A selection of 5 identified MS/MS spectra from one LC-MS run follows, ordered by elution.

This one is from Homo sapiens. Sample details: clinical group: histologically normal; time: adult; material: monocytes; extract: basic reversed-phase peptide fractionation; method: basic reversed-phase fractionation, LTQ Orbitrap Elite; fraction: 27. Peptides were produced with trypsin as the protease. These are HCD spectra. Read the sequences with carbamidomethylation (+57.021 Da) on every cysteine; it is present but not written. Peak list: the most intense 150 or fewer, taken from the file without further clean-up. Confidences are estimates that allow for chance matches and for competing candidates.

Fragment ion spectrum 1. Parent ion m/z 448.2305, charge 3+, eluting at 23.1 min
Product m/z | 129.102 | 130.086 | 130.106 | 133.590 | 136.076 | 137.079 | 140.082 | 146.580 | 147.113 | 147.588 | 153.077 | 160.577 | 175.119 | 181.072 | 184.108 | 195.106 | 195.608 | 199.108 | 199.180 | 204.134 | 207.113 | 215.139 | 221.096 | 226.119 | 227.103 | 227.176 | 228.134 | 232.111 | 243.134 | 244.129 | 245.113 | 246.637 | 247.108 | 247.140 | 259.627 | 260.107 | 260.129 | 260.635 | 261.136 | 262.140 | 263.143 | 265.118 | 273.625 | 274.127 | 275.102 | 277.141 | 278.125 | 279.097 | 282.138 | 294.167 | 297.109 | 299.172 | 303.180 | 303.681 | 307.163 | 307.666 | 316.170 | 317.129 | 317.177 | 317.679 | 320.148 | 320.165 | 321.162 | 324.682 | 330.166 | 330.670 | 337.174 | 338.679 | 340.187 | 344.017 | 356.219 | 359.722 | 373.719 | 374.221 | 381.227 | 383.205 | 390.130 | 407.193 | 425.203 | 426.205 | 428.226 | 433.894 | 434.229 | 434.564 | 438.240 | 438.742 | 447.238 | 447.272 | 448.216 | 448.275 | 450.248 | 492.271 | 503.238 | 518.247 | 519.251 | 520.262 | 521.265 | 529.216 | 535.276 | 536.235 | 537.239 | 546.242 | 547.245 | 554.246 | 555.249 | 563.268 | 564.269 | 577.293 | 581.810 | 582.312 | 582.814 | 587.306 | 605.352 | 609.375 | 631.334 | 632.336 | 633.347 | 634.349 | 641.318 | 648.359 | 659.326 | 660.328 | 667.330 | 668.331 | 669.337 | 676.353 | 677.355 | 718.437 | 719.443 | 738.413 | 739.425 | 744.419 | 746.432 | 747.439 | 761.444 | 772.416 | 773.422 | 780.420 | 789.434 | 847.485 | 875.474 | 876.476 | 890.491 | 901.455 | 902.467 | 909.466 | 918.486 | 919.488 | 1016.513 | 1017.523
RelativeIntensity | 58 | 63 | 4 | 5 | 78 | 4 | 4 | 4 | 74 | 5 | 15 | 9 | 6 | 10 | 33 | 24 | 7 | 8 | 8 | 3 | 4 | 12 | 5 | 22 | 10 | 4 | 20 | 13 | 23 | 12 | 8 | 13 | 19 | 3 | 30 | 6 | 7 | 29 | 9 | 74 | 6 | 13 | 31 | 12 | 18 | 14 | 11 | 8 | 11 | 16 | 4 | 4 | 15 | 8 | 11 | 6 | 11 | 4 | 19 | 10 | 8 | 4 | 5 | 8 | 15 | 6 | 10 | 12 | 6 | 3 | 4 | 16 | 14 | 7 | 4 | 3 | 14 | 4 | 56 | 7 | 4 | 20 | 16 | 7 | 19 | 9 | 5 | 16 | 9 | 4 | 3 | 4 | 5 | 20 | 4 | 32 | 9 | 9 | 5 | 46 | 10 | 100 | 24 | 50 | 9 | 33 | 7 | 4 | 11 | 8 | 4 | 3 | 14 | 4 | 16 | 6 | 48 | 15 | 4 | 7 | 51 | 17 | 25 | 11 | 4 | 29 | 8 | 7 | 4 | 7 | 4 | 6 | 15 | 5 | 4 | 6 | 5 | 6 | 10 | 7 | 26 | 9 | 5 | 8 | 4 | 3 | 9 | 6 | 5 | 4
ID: [+43.0058]-HRPELIEYDK - high
Modifications: carbamylation on the N-terminus
Theoretical neutral mass: 1341.6677 Da
Protein's organism: Homo sapiens
Order not shown by the fragments: P3-E4
Labelled peaks: 129.102 y1-H2O, 130.086 y1-NH3, 130.106 y1-H2O M+1, 136.076 imm(Y), 137.079 imm(Y) M+1, 147.113 y1, 153.077 a1, 160.577 b2-NH3²⁺, 181.072 b1, 199.108 int(PE-CO), 199.180 int(LI-CO), 215.139 int(EL-CO), 227.103 int(PE), 227.176 int(LI), 243.134 int(EL), 244.129 y2-H2O, 245.113 y2-NH3, 262.140 y2, 263.143 y2 M+1, 273.625 b4-NH3²⁺, 274.127 b4-NH3²⁺ M+1, 279.097 int(YD), 282.138 b4²⁺, 320.148 b2-NH3, 330.166 b5-NH3²⁺, 330.670 b5-NH3²⁺ M+1, 337.174 b2, 338.679 b5²⁺, 340.187 int(PEL), 356.219 int(ELI), 383.205 int(RPE), 407.193 y3-H2O, 425.203 y3, 426.205 y3 M+1, 535.276 a4, 536.235 y4-H2O, 537.239 y4-H2O M+1, 546.242 b4-NH3, 547.245 b4-NH3 M+1, 554.246 y4, 555.249 y4 M+1, 563.268 b4, 564.269 b4 M+1, 581.810 y9²⁺, 582.312 int(PELIE), 648.359 a5, 659.326 b5-NH3, 660.328 b5-NH3 M+1, 667.330 y5, 668.331 y5 M+1, 669.337 y5 M+2, 676.353 b5, 677.355 b5 M+1, 761.444 a6, 772.416 b6-NH3, 773.422 b6-NH3 M+1, 780.420 y6, 789.434 b6, 901.455 b7-NH3, 918.486 b7, 919.488 b7 M+1

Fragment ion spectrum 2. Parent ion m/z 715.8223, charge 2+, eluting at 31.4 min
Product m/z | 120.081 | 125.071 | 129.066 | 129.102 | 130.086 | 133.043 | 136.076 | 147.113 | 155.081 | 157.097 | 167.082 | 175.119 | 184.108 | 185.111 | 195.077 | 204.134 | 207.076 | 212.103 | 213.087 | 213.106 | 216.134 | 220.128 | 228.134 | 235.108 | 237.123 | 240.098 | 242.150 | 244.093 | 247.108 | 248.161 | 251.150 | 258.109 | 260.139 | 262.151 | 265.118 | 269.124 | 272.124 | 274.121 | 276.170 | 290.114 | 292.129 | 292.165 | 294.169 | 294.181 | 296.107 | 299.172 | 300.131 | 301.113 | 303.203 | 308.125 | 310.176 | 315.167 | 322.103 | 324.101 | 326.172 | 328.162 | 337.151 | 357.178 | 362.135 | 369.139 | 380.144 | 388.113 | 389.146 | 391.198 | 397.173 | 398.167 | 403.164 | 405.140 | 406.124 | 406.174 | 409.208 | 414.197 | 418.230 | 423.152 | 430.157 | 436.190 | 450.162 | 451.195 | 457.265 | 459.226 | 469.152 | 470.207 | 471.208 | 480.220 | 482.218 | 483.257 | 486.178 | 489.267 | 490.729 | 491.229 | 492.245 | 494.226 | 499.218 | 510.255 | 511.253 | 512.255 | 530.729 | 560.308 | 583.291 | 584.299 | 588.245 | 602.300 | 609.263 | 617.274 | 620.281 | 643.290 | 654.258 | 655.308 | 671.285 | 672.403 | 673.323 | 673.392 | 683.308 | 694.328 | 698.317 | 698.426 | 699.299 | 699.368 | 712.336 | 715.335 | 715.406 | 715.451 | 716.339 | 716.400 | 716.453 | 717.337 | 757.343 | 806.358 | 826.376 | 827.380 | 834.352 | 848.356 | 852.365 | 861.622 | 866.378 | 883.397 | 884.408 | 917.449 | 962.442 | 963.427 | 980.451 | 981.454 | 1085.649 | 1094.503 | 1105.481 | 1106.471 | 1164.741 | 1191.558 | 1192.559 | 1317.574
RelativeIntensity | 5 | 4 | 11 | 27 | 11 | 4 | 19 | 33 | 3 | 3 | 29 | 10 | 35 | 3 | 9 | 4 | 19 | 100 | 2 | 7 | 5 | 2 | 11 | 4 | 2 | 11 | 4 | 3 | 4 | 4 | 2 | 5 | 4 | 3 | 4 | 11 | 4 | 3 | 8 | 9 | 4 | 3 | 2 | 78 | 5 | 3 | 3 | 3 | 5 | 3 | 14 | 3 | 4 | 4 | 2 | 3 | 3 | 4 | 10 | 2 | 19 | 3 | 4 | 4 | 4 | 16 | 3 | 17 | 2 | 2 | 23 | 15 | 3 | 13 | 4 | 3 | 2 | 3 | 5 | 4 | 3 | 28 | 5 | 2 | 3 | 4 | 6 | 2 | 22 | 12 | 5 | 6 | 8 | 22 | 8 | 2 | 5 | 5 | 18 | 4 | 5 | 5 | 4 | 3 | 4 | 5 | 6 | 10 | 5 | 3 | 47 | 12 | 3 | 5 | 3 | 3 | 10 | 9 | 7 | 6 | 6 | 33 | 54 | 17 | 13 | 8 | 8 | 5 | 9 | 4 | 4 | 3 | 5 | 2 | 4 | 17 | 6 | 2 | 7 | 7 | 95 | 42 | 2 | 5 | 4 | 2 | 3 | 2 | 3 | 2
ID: [-17.0265]-QQPNPGNELCYK - high
Modifications: cyclisation to pyroglutamate on the N-terminus
Theoretical neutral mass: 1429.6296 Da
Protein's organism: Homo sapiens
Order not shown by the fragments: Q1-Q2
Labelled peaks: 129.102 y1-H2O, 130.086 y1-NH3, 133.043 imm(C(cam)), 136.076 imm(Y), 147.113 y1, 212.103 a2, 213.106 a2 M+1, 240.098 b2, 269.124 int(NPG), 292.165 y2-H2O, 301.113 int(GNE), 310.176 y2, 337.151 b3, 357.178 int(NEL), 398.167 int(PGNE), 403.164 int(ELC), 414.197 int(GNEL), 451.195 b4, 470.207 y3, 471.208 y3 M+1, 480.220 int(PNPGN), 482.218 y8-NH3²⁺, 490.729 y8²⁺, 491.229 y8²⁺ M+1, 511.253 int(PGNEL), 512.255 int(PGNEL) M+1, 583.291 y4, 584.299 y4 M+1, 588.245 b6-NH3, 609.263 int(PNPGNE), 671.285 int(PGNELC), 694.328 y5-H2O, 712.336 y5, 826.376 y6, 827.380 y6 M+1, 848.356 b8, 866.378 y7-NH3, 883.397 y7, 962.442 y8-H2O, 963.427 y8-NH3, 980.451 y8, 981.454 y8 M+1, 1094.503 y9

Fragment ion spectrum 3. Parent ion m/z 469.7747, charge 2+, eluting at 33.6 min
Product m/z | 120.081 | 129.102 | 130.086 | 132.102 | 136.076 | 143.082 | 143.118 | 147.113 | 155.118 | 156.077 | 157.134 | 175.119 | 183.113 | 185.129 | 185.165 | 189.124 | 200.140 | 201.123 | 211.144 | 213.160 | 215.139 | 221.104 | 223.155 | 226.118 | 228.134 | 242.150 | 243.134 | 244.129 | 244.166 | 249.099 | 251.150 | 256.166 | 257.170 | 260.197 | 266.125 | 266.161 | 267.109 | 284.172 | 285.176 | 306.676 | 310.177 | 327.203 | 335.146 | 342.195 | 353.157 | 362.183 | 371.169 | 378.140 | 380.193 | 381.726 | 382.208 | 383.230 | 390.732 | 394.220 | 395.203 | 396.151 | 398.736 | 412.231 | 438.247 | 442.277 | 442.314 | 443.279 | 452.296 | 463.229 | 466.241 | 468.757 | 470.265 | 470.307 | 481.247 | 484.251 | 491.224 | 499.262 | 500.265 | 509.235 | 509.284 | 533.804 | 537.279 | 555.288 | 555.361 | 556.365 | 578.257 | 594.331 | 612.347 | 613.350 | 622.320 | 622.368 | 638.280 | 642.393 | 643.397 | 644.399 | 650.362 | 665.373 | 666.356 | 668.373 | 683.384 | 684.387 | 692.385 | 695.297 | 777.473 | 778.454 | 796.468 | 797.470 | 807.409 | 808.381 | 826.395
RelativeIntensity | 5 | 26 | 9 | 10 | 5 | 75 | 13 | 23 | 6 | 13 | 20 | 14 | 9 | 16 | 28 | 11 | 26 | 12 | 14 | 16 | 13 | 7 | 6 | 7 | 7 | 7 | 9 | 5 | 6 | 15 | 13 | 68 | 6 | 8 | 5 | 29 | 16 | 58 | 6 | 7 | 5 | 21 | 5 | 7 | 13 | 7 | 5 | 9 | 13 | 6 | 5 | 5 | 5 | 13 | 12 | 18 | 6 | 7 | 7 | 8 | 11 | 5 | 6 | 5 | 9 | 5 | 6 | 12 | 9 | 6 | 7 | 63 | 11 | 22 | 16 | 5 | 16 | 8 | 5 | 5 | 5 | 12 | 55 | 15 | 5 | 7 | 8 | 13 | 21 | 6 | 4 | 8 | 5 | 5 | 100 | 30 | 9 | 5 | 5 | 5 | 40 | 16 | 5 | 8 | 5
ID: [+43.0058]-VLALSQHK - high
Modifications: carbamylation on the N-terminus
Theoretical neutral mass: 937.5345 Da
Protein's organism: Homo sapiens
Order not shown by the fragments: none
Labelled peaks: 129.102 y1-H2O, 130.086 y1-NH3, 143.082 b1, 147.113 y1, 157.134 int(LA-CO), 183.113 int(LS-H2O), 185.129 int(LA), 201.123 int(LS), 256.166 b2, 257.170 b2 M+1, 266.125 int(QH), 266.161 y2-H2O, 284.172 y2, 285.176 y2 M+1, 306.676 y5²⁺, 327.203 b3, 335.146 int(SQH-H2O), 342.195 y6²⁺, 353.157 int(SQH), 394.220 y3-H2O, 395.203 y3-NH3, 398.736 y7²⁺, 412.231 y3, 466.241 int(LSQH), 481.247 y4-H2O, 499.262 y4, 500.265 y4 M+1, 594.331 y5-H2O, 612.347 y5, 613.350 y5 M+1, 665.373 y6-H2O, 666.356 y6-NH3, 683.384 y6, 684.387 y6 M+1, 778.454 y7-H2O, 796.468 y7, 797.470 y7 M+1

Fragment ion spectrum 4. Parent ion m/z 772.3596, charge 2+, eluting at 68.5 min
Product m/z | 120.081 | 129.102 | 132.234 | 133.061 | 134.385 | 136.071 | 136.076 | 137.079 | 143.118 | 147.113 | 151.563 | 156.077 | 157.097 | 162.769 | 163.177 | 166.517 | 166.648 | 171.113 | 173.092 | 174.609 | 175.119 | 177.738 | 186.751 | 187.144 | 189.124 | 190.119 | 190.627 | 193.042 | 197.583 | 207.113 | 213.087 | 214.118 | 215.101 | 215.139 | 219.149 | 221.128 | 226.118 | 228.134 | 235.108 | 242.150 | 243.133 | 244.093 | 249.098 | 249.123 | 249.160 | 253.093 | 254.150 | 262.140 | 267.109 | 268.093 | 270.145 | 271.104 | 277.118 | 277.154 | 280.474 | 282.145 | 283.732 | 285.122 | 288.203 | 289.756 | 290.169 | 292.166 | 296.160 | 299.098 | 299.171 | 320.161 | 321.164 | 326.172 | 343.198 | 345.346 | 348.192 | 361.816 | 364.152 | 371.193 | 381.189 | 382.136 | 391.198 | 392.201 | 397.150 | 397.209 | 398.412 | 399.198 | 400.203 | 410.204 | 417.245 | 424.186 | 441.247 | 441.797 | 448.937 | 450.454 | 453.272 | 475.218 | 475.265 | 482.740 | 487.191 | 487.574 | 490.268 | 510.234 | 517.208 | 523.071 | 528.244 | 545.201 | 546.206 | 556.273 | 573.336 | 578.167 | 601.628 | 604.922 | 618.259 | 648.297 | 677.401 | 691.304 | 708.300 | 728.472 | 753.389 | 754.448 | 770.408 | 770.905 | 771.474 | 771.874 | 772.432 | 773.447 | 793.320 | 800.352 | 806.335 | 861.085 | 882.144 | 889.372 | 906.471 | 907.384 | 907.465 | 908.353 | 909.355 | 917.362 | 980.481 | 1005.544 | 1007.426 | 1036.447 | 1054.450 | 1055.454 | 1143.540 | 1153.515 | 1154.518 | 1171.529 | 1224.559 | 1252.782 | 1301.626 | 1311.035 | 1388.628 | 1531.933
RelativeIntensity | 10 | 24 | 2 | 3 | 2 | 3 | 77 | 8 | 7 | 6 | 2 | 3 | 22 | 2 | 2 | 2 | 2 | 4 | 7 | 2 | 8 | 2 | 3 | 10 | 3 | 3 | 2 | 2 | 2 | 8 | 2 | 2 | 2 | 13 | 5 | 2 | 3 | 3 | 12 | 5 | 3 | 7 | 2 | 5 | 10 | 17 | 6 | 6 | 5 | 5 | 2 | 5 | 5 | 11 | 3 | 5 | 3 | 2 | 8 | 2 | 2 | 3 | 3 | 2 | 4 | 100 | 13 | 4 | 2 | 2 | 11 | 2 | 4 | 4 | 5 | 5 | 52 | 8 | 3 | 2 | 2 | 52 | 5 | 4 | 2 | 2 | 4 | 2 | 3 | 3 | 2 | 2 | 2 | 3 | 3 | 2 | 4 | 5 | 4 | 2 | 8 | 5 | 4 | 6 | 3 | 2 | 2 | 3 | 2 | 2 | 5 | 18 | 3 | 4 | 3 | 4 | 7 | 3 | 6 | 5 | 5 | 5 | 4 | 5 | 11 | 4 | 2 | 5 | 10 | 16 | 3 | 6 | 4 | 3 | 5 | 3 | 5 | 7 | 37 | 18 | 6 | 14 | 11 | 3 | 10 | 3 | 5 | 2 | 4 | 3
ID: [+43.0058]-LYAVFTDYEHDK - high
Modifications: carbamylation on the N-terminus
Theoretical neutral mass: 1542.6991 Da
Protein's organism: Homo sapiens
Order not shown by the fragments: none
Labelled peaks: 120.081 imm(F), 129.102 a1, 136.076 imm(Y), 137.079 imm(Y) M+1, 143.118 int(AV-CO), 147.113 y1, 157.097 b1, 171.113 int(AV), 207.113 int(YA-CO), 221.128 int(FT-CO), 235.108 int(YA), 249.098 int(EH-H2O), 249.123 int(FT), 253.093 int(HD), 262.140 y2, 267.109 int(EH), 292.166 a2, 320.161 b2, 321.164 b2 M+1, 348.192 int(VFT), 364.152 int(FTD), 381.189 y3-H2O, 382.136 int(EHD), 391.198 b3, 392.201 b3 M+1, 399.198 y3, 400.203 y3 M+1, 490.268 b4, 510.234 y4-H2O, 528.244 y4, 545.201 int(DYEH), 546.206 int(DYEH) M+1, 691.304 y5, 806.335 y6, 889.372 y7-H2O, 907.384 y7, 1036.447 y8-H2O, 1054.450 y8, 1055.454 y8 M+1, 1153.515 y9, 1154.518 y9 M+1, 1224.559 y10

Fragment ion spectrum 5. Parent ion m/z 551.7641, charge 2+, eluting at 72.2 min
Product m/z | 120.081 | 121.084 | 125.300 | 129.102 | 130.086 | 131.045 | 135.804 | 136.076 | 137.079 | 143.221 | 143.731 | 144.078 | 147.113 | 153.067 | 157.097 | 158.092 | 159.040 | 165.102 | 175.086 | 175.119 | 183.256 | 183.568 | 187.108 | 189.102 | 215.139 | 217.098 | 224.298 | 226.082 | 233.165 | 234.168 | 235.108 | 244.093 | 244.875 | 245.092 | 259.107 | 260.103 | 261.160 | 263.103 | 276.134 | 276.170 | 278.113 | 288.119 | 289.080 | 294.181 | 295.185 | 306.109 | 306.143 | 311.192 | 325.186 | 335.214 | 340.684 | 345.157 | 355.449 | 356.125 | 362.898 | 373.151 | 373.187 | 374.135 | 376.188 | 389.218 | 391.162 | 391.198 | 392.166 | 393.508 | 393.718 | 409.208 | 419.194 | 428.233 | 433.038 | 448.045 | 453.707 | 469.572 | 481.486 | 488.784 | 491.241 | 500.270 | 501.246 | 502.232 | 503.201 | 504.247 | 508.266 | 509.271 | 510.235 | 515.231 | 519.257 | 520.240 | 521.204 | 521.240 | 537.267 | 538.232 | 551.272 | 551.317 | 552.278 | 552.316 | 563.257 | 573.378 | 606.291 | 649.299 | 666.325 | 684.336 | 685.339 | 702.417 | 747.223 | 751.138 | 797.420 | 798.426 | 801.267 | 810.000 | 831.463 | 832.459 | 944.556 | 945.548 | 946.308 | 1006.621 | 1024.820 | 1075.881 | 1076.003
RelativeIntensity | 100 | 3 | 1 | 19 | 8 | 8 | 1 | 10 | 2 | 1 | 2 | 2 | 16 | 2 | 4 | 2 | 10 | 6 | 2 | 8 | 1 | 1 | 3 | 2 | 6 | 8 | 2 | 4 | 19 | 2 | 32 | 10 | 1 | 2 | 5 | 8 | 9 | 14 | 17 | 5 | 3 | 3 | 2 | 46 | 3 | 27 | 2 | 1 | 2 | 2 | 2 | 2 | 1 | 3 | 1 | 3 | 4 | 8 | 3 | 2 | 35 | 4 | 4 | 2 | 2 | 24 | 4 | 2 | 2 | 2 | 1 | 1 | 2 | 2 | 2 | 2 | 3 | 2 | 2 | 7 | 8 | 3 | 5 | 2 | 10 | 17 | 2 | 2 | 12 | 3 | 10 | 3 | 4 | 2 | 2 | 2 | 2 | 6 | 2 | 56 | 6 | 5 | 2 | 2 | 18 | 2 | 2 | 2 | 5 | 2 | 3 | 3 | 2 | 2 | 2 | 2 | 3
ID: [+43.0058]-DFLFQDFK - high
Modifications: carbamylation on the N-terminus
Theoretical neutral mass: 1101.5131 Da
Protein's organism: Homo sapiens
Order not shown by the fragments: none
Labelled peaks: 120.081 imm(F), 121.084 imm(F) M+1, 129.102 y1-H2O, 130.086 y1-NH3, 131.045 a1, 147.113 y1, 159.040 b1, 233.165 int(FL-CO), 234.168 int(FL-CO) M+1, 235.108 int(DF-CO), 244.093 int(QD), 261.160 int(FL), 263.103 int(DF), 276.134 int(FQ), 276.170 y2-H2O, 278.113 a2, 294.181 y2, 295.185 y2 M+1, 306.109 b2, 389.218 int(LFQ), 391.162 int(FQD), 391.198 a3, 392.166 int(FQD) M+1, 409.208 y3, 419.194 b3, 504.247 int(LFQD), 519.257 y4-H2O, 520.240 y4-NH3, 521.240 y4-NH3 M+1, 537.267 y4, 538.232 int(FQDF), 666.325 y5-H2O, 684.336 y5, 685.339 y5 M+1, 797.420 y6, 798.426 y6 M+1